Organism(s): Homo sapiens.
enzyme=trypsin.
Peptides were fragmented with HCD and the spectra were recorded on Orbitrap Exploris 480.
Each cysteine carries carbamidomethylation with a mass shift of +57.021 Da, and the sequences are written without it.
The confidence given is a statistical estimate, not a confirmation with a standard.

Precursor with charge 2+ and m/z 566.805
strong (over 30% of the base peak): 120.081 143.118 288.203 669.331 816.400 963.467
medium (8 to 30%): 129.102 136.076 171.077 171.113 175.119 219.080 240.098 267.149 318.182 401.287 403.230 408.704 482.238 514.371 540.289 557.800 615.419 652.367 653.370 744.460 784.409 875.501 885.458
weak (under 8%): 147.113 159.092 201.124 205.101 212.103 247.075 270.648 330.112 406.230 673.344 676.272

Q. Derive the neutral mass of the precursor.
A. 1131.595 Da = 2 × (m/z − 1.00728).

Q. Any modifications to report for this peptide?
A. No, none to report.

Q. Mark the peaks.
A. y(1) 175.119, b(2)-H2O 240.098, y(2) 288.203, y(3) 401.287, y(4) 514.371, parent-H2O 2+ 557.800, y(5) 615.419, y(6) 744.460, y(7) 875.501

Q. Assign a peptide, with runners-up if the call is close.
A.
  QEMETILLR	99%

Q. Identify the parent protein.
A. Progesterone-induced-blocking factor 1 (PIBF1, Q8WXW3), residues 126 to 134.

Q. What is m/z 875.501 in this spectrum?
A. The signal at m/z 875.501 corresponds to y(7), namely the last 7 residues (METILLR), charge 1+.

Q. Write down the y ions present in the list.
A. y1, y2, y3, y4, y5, y6 and y7.

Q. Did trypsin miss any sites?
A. Zero.